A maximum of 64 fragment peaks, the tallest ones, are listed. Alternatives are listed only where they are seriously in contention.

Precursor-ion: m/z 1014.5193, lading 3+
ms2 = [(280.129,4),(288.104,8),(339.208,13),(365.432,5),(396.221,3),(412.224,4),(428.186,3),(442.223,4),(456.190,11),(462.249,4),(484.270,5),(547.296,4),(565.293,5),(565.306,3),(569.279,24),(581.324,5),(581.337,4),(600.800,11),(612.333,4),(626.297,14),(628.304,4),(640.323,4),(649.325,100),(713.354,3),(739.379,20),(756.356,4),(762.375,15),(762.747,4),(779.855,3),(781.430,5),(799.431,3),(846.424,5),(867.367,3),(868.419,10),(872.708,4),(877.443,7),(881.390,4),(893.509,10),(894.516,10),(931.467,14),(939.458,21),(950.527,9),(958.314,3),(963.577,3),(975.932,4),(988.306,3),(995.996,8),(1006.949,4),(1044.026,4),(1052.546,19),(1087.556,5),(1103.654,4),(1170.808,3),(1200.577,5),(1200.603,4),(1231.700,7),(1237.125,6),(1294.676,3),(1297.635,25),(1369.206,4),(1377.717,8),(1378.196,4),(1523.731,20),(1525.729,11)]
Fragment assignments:
| m/z | ion |
|---|---|
| 288.10 | b2+ |
| 456.19 | b4+ |
| 565.29 | int. PLQPE |
| 569.28 | b5+ |
| 581.32 | int. PALGLE |
| 600.80 | y11++ |
| 626.30 | b6+ |
| 640.32 | y12-H2O++ |
| 649.33 | y12++ |
| 739.38 | b7+ |
| 762.38 | y14++ |
| 868.42 | b8+ |
| 877.44 | y8+ |
| 931.47 | y17++ |
| 939.46 | b9+ |
| 1052.55 | b10+ |
| 1087.56 | y20++ |
| 1200.58 | y11+ |
| 1237.13 | y23++ |
| 1297.64 | y12+ |
| 1369.21 | y26-NH3++ |
| 1377.72 | y26++ |
| 1523.73 | y14+ |
Matches:
1. [+42.0106]-AC[+71.0371]PALGLEALQPLQPEPPPEPAFSEAQK (fairly high)
Share of listed intensity explained: 65%
Bonds covered: 13 of 27
Neutral mass: 3040.536 Da
Stretches of unproven order: A1-C2, P3-A4, P12-Q14, P15-E16, P18-E20, P21-K28

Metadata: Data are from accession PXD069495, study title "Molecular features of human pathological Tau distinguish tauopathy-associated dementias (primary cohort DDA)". Sample source (organism): Homo sapiens. Sample conditions: material: cerebral cortex; clinical group: chronic traumatic encephalopathy; extract: sarkosyl-insoluble fraction. Cleaved with trypsin. Measured on timsTOF Pro.